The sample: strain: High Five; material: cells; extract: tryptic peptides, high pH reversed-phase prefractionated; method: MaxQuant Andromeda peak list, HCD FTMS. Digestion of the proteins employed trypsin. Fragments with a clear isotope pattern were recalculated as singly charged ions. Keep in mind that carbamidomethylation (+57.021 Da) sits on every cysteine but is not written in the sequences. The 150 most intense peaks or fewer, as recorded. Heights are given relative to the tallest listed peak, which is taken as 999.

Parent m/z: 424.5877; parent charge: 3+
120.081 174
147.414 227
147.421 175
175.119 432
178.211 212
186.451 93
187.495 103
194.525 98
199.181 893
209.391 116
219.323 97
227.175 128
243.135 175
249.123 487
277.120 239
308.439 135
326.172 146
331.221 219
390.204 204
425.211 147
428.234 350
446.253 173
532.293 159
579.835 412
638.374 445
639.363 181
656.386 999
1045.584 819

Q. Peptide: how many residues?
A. The peptide has 10 residues.

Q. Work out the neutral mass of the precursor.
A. 1270.741 Da, obtained as 3 × (m/z − 1.00728).

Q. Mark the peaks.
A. 175.119 -> y1 +R | 331.221 -> y2 +R | 446.253 -> y3 +N(+0.98) | 656.386 -> y5 +PL | 1045.584 -> y8 +EFL | 579.835 -> y9++ +L | 227.175 -> b2 +LL | 428.234 -> y3-H2O | 639.363 -> y5-NH3 | 199.181 -> a2 | 243.135 -> int. LE | 249.123 -> int. EF-CO | 277.120 -> int. EF | 326.172 -> int. PLN(+0.98) | 390.204 -> int. LEF | 120.081 -> imm. F

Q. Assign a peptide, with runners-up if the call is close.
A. LLEFLPLN(+0.98)RR
Assignment confidence: 0.98

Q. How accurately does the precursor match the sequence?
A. Using the theoretical m/z of 424.5872, one obtains an error of +1.2 ppm.